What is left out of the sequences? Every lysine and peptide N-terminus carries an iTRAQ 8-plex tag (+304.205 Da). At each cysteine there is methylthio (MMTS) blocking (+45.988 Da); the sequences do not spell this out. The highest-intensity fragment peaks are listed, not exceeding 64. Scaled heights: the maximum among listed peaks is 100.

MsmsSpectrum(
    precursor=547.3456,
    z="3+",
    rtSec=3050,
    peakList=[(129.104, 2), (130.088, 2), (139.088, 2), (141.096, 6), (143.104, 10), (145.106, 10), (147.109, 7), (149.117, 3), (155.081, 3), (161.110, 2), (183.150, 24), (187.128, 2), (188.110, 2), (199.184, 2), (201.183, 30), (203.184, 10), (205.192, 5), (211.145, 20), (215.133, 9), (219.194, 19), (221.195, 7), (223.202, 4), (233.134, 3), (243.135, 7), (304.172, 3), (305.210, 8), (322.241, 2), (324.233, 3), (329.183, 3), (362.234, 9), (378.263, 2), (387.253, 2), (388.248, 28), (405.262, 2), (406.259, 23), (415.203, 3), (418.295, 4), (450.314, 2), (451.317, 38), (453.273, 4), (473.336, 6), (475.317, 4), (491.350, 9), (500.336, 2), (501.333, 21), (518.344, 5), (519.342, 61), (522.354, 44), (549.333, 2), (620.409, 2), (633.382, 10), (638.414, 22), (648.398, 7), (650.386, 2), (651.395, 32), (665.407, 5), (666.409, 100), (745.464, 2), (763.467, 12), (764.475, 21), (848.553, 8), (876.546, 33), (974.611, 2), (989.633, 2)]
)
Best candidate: TLFPLIEAK (prob. 99%)
Modifications: only the fixed ones
Molecular formula: C64[13C]14H130N16[15N]2O19
Calculated mass: 1639.0170 Da
Precursor error: -1.2 ppm
Matched intensity: 67%
Bonds covered: 8 of 8
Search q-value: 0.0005
Protein: X-ray repair cross-complementing protein 5 (XRCC5, P13010)
Residues the ladder does not order: none
Fragment ions: 451.32 -> y1, 522.35 -> y2, 651.40 -> y3, 764.48 -> y4, 974.61 -> y6, 406.26 -> b1, 519.34 -> b2, 666.41 -> b3, 763.47 -> b4, 876.55 -> b5, 989.63 -> b6, 633.38 -> y3-H2O, 501.33 -> b2-H2O, 648.40 -> b3-H2O, 378.26 -> a1, 491.35 -> a2, 638.41 -> a3, 848.55 -> a5, 183.15 -> int(PL-CO), 211.15 -> int(PL), 305.21 -> whole tag

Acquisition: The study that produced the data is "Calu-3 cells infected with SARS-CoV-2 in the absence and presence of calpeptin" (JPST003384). The sample was sourced from Homo sapiens. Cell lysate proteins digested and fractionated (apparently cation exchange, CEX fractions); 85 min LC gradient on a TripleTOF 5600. Sample details: strain: Calu-3; material: cells. The sample was digested using trypsin. The experiment used TripleTOF 5600 as its mass spectrometer.